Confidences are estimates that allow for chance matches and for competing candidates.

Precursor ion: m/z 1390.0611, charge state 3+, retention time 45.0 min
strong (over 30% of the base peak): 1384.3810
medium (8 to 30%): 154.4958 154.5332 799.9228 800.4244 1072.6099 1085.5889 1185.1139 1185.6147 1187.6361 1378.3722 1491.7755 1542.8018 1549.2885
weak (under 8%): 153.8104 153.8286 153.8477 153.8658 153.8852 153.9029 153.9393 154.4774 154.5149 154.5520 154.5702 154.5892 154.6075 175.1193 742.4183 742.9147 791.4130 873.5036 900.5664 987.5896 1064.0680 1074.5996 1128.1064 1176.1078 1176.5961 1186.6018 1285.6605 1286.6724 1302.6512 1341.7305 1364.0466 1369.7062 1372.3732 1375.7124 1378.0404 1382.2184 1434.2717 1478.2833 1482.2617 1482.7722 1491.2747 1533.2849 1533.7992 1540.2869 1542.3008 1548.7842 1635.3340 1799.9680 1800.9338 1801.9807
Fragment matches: 175.1193: y_1, 900.5664: y_8, 1072.6099: y_10, 1187.6361: y_11, 1302.6512: y_12, 1799.9680: y_17, 1285.6605: y_25²⁺, 1542.3008: y_29²⁺, 873.5036: b_7, 1085.5889: b_9, 742.4183: b_12²⁺, 799.9228: b_13²⁺, 1185.1139: b_21²⁺, 1491.2747: b_27²⁺, 1548.7842: b_28²⁺, 1533.2849: y_29-H2O²⁺, 1533.7992: y_29-NH3²⁺, 791.4130: b_13-NH3²⁺, 1176.1078: b_21-H2O²⁺, 1176.5961: b_21-NH3²⁺, 1482.2617: b_27-H2O²⁺, 1482.7722: b_27-NH3²⁺, 1540.2869: b_28-NH3²⁺, 1384.3810: precursor-NH3³⁺, 742.9147: b_12²⁺ isotope, 800.4244: b_13²⁺ isotope, 1185.6147: b_21²⁺ isotope, 1491.7755: b_27²⁺ isotope, 1542.8018: y_29²⁺ isotope, 1549.2885: b_28²⁺ isotope
Sequences that fit:
1. TVNFVRRPDELRDELTALGADLVVGEDDGDVVKNTLAR	good
Mods: none
Chemical formula: C178H295N53O62
Calculated mass: 4167.1560 Da
Precursor mass error: +1.3 ppm
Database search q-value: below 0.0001
Taxon: Akkermansia muciniphila
Measured neutral mass: 4167.161 Da
Order not fixed by the main ion series: T1-R7, P8-D9, E10-R12, E14-D21, L22-E26, G29-D30, V31-A37

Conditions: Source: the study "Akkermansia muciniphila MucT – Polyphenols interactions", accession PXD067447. In terms of species, the sample is from Akkermansia muciniphila ATCC BAA-835. The digesting enzyme was trypsin. Tandem mass spectra were obtained on Orbitrap Exploris 480 by means of HCD fragmentation.